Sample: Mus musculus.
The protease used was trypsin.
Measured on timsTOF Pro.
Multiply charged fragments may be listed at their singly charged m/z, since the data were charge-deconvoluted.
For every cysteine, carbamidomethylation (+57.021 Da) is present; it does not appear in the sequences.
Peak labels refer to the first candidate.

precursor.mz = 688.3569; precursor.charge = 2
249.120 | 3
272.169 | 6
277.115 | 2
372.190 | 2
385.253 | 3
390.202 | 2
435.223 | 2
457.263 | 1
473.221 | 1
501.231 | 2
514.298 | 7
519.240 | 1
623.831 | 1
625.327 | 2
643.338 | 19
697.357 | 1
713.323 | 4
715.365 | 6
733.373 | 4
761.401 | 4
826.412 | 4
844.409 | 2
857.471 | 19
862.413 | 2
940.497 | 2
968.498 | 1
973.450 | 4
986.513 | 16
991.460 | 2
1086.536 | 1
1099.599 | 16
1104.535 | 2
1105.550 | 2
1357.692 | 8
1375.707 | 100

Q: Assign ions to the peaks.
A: 249.120 (a2), 272.169 (y2), 277.115 (b2), 372.190 (b3-H2O), 385.253 (y3), 390.202 (b3), 457.263 (int(LEK[hydroxyisobutyryl])), 473.221 (int(EK[hydroxyisobutyryl]E)), 501.231 (b4-H2O), 514.298 (y4), 519.240 (b4), 623.831 (y9(2+)), 625.327 (y5-H2O), 643.338 (y5), 715.365 (b5-H2O), 733.373 (b5), 844.409 (b6-H2O), 857.471 (y6), 862.413 (b6), 968.498 (y7-H2O), 973.450 (b7-H2O), 986.513 (y7), 991.460 (b7), 1086.536 (b8-H2O), 1099.599 (y8), 1104.535 (b8), 1375.707 (precursor)

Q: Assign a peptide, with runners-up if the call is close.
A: EFLEK[hydroxyisobutyryl]EELPR (90%)

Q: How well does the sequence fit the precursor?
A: The calculated m/z comes out at 688.3588, for an error of -2.8 ppm.

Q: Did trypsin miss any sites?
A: Zero missed sites.

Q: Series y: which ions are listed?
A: y2, y3, y4, y5, y6, y7, y8 and y9.

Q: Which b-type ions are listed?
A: b2, b3, b4, b5, b6, b7 and b8.